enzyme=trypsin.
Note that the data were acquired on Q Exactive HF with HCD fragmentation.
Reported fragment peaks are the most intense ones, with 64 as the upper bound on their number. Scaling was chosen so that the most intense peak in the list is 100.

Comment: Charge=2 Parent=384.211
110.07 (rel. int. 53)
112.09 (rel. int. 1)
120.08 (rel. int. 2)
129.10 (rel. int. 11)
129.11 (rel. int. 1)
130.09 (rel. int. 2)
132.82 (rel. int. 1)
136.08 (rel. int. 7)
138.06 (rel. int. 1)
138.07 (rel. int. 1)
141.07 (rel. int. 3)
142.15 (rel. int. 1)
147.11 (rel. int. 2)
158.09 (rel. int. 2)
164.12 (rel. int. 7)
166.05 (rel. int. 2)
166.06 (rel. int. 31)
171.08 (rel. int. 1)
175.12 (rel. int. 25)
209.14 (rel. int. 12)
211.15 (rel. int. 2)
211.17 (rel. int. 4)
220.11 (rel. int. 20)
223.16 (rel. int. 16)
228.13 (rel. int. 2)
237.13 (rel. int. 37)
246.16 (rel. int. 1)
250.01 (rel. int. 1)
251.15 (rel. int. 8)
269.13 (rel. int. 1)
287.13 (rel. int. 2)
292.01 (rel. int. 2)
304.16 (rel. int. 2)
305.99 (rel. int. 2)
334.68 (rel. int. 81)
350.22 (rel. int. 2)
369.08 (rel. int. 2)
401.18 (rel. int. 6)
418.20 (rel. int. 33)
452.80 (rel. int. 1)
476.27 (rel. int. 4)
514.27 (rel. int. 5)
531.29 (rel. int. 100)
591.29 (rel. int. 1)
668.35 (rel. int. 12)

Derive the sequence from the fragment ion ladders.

Precursor m/z 384.211, charge 2+, neutral mass 766.407 Da.

The y ions, taken from the C-terminus, build up from water plus a proton (19.018):
y1 175.12: +156.10 = R
y2 246.16: +71.04 = A
y4 418.20: +172.04 = a gap that could be D + G
y5 531.29: +113.09 = L/I
y6 668.35: +137.06 = H
Between the last y ion and the whole peptide (MH+): 99.06 = V

Take a proton (1.007) as the start and read the b series from the N-terminus:
b2 237.13: +236.12 = a gap that could be H + V
b3 350.22: +113.09 = L/I

Partial sequence: VHL[172.04 Da]AR. L stands for leucine or isoleucine, which have the same mass.

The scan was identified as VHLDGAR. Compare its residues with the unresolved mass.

172.04 Da is DG, whose residues add up to 172.048.
Calculated mass 766.409 Da; observed 766.407 Da.

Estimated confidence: secure, 98%
Peak assignments:
m/z 110.07: immonium H
m/z 112.09: immonium R-NH3
m/z 129.11: immonium R
m/z 158.09: y1-NH3
m/z 175.12: y1
m/z 209.14: a2
m/z 223.16: internal HL-CO
m/z 237.13: b2
m/z 246.16: y2
m/z 251.15: internal HL
m/z 334.68: y6++
m/z 350.22: b3
m/z 401.18: y4-NH3
m/z 418.20: y4
m/z 514.27: y5-NH3
m/z 531.29: y5
m/z 668.35: y6